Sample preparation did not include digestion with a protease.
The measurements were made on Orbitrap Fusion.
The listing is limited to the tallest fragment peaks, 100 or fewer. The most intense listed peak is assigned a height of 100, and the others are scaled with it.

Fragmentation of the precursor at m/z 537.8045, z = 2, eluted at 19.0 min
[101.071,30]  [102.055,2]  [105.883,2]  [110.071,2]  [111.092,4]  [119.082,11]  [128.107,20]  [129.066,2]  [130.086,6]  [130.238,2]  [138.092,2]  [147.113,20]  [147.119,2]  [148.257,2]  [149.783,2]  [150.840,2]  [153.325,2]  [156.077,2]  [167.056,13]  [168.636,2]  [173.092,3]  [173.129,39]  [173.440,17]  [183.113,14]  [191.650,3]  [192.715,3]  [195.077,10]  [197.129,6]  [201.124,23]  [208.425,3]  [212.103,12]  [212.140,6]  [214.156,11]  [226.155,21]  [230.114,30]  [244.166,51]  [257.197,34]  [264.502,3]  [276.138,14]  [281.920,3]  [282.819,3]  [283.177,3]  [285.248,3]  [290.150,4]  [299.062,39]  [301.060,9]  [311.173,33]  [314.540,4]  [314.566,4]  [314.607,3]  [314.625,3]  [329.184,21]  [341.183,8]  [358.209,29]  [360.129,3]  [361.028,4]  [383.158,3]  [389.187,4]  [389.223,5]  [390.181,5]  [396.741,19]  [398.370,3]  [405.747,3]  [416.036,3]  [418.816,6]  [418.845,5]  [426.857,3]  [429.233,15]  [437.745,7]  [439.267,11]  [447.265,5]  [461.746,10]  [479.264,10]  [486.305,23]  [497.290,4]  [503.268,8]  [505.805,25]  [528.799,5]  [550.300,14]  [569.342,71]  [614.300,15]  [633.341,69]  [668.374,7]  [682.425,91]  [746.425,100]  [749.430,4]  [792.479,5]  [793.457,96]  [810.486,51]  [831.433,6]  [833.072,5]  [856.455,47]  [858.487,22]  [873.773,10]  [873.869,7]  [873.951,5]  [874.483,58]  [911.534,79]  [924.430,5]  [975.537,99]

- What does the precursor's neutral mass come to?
  First m/z − 1.00728, then × 2: 1073.594 Da.

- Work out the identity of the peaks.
  147.113 = y1 +K; 244.166 = y2 +P; 358.209 = y3 +N; 486.305 = y4 +K; 633.341 = y5 +M[Oxidation]; 746.425 = y6 +I; 874.483 = y7 +Q; 437.745 = y7 2+; 975.537 = y8 +T; 201.124 = b2 +VT; 329.184 = b3 +Q; 130.086 = y1-NH3; 226.155 = y2-H2O; 341.183 = y3-NH3; 569.342 = y5-CH4SO; 682.425 = y6-CH4SO; 810.486 = y7-CH4SO; 405.747 = y7-CH4SO 2+; 429.233 = y7-NH3 2+; 911.534 = y8-CH4SO; 479.264 = y8-H2O 2+; 183.113 = b2-H2O; 311.173 = b3-H2O; 173.129 = a2; 505.805 = precursor-CH4SO 2+; 528.799 = precursor-H2O 2+; 389.187 = int(QIM[Oxidation]); 389.223 = int(IM[Oxidation]K); 390.181 = int(M[Oxidation]KN); 503.268 = int(IM[Oxidation]KN); 101.071 = Imm-Q

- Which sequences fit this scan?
  * VTQIM[Oxidation]KNPK - 99%

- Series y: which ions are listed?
  y1, y2, y3, y4, y5, y6, y7 and y8.

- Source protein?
  Sphingosine-1-phosphate lyase 1 (SGPL1, O95470), residues 508 to 516.

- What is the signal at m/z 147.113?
  The ion observed at m/z 147.113 is y1. It represents the last residue (K), charge 1+.